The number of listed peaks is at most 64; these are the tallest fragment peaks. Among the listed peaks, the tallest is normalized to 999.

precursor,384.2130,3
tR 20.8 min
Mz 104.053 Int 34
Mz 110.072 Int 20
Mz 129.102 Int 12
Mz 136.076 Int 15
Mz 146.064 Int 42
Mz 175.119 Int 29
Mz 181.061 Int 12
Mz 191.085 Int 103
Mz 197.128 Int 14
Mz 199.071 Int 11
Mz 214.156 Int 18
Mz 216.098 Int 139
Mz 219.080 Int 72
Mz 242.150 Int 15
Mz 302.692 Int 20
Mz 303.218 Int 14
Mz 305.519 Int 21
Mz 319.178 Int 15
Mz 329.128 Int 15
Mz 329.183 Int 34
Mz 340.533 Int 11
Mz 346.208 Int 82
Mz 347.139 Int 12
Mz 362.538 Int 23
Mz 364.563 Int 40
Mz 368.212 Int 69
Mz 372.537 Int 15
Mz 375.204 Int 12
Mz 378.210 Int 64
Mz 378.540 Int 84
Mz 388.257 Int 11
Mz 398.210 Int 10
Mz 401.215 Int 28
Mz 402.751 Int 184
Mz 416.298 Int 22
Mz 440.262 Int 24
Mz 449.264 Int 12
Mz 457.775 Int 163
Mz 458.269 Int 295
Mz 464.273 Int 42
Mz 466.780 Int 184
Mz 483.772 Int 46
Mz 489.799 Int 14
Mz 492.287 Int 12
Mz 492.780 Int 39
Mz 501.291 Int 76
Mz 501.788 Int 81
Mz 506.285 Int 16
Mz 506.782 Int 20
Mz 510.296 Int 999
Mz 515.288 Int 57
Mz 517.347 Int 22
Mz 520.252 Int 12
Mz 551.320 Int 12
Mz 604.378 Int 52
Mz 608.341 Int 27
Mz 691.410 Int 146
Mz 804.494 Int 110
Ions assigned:
imm(M)	104.053
y1	175.119
a2	191.085
QL-CO internal	214.156
SQ internal	216.098
b2	219.080
QL internal	242.150
y5++	302.692
b3-H2O	329.128
SQL internal	329.183
y9+++	340.533
y6++	346.208
b3	347.139
parent-H2O+++	378.210
parent-NH3+++	378.540
y7++	402.751
y3	416.298
y8-H2O++	457.775
y8-NH3++	458.269
y8++	466.780
y9-H2O++	501.291
y9-NH3++	501.788
y9++	510.296
y4	517.347
y5	604.378
y6	691.410
y7	804.494
Call: MSQLSSTLKR
How sure: firm
Also possible: none
Error: -0.4 ppm
Measured neutral mass: 1149.617 Da

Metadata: Sample conditions: run type: standard. Fragmented using HCD. No biological sample was used; the peptides were synthesised.